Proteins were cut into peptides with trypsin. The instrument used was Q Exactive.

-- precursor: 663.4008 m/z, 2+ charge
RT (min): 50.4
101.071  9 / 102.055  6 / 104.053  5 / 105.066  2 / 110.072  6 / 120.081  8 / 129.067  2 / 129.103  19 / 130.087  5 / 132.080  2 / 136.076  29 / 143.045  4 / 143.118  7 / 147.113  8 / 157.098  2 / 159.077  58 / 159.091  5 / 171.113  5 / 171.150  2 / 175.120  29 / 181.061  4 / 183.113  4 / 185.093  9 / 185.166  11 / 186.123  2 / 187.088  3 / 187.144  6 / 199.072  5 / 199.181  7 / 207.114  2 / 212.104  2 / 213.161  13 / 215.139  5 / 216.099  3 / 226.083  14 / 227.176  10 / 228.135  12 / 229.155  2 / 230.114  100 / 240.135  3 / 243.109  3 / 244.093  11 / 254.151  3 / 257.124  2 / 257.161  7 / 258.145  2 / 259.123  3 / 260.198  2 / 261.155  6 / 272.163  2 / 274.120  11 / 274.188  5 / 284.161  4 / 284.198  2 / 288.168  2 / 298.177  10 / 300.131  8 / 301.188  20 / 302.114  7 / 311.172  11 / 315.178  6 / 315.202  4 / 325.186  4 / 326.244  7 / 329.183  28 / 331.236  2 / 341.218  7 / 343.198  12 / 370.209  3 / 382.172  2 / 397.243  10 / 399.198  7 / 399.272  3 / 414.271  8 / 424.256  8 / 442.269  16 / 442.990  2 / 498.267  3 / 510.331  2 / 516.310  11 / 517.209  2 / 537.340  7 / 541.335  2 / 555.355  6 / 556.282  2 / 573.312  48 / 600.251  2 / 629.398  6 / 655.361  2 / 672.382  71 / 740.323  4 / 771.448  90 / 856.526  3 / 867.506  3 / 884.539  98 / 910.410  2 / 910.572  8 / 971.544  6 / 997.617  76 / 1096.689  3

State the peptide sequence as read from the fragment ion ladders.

Charge 2+ and m/z 663.4008 put the neutral mass of the precursor at 1324.787 Da.

Beginning at water plus a proton (19.018), read the y ions from the C-terminus:
y1 175.120: +156.102 = R
y2 274.188: +99.068 = V
y(n) 573.312: +299.124 = a gap, left open
y(n) 672.382: +99.070 = V
y(n) 771.448: +99.066 = V
y(n) 884.539: +113.091 = L/I
y(n) 997.617: +113.078 = L/I
y(n) 1096.689: +99.072 = V
Subtracting the last y ion from MH+: 229.11 = a gap that may be Q + T (this step gives no order)

Reading the b ions from the N-terminus, with a proton (1.007) as the start:
b2 159.077: +158.070 = a gap that may be A + S, or G + T (this step gives no order)
b3 230.114: +71.037 = A
b4 329.183: +99.069 = V
b5 442.269: +113.086 = L/I
b6 555.355: +113.086 = L/I

That gives [158.070 Da]AVLLVV[299.124 Da]VR; these steps do not settle the rest. I and L are not distinguished.

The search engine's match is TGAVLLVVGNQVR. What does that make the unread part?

Gap 158.070 -> TG (158.069)
Gap 299.124 -> GNQ (299.123)
Calculated mass 1324.783 Da; observed 1324.787 Da.

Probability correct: 0.99
Assignments:
- 230.114: b(3)
- 884.539: y(8)
- 771.448: y(7)
- 997.617: y(9)
- 672.382: y(6)
- 159.077: b(2)
- 573.312: y(5)
- 175.120: y(1)
- 329.183: b(4)
- 301.188: a(4)
- 129.103: int(VG-CO)
- 442.269: b(5)
- 213.161: int(VL)
- 228.135: int(QV)
- 311.172: b(4)-H2O
- 185.166: int(VL-CO)
- 227.176: int(LL)
- 101.071: immonium Q
- 300.131: int(GNQ)
- 414.271: a(5)
- 424.256: b(5)-H2O
- 199.181: int(LL-CO)
- 143.118: int(AV-CO)
- 341.218: int(GAVL)
- 537.340: b(6)-H2O
- 399.198: int(VGNQ)
- 257.161: y(2)-NH3
- 326.244: int(VLL)
- 555.355: b(6)
- 274.188: y(2)
- 171.113: int(AV)
- 243.109: int(NQ)
- 867.506: y(8)-NH3
- 370.209: int(VVGN)
- 1096.689: y(10)
- 556.282: y(5)-NH3
- 284.198: int(AVL)
- 655.361: y(6)-NH3
- 212.104: b(3)-H2O
- 157.098: int(VG)
- 129.067: int(GA)